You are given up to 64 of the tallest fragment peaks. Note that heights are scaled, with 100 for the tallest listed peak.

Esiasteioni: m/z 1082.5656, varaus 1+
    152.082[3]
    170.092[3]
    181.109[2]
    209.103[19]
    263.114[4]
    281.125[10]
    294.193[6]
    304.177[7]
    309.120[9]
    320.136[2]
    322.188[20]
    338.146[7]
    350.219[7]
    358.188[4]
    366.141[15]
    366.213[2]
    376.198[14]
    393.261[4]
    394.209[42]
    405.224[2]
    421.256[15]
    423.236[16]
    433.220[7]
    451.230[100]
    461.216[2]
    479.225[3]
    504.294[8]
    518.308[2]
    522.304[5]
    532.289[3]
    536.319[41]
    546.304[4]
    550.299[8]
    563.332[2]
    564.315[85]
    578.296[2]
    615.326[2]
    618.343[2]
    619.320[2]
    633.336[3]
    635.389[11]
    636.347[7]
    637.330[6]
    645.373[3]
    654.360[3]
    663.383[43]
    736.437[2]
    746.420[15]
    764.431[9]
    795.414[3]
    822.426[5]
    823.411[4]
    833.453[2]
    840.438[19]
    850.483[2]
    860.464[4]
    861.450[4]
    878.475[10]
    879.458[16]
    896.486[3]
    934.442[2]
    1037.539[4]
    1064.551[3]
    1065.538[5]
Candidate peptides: {"IEHGIITNW": "99%"}
Elemental formula: C50H75N13O14 | Error: +2.5 ppm | Share of listed intensity explained: 25% | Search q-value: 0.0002 | Order not shown by the fragments: I1-E2, H3-I5
Ions assigned:
421.256,int. HGII
522.304,a5
532.289,b5-H2O
550.299,b5
635.389,a6
645.373,b6-H2O
663.383,b6
736.437,a7
746.420,b7-H2O
764.431,b7
822.426,y7-H2O
823.411,y7-NH3
840.438,y7
850.483,a8
860.464,b8-H2O
861.450,b8-NH3
878.475,b8
1064.551,p-H2O
1065.538,p-NH3

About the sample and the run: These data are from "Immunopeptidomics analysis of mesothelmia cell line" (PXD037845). The sample under study is from Homo sapiens. Peptides analyzed as is, no protease digest. Data were collected on Orbitrap Fusion.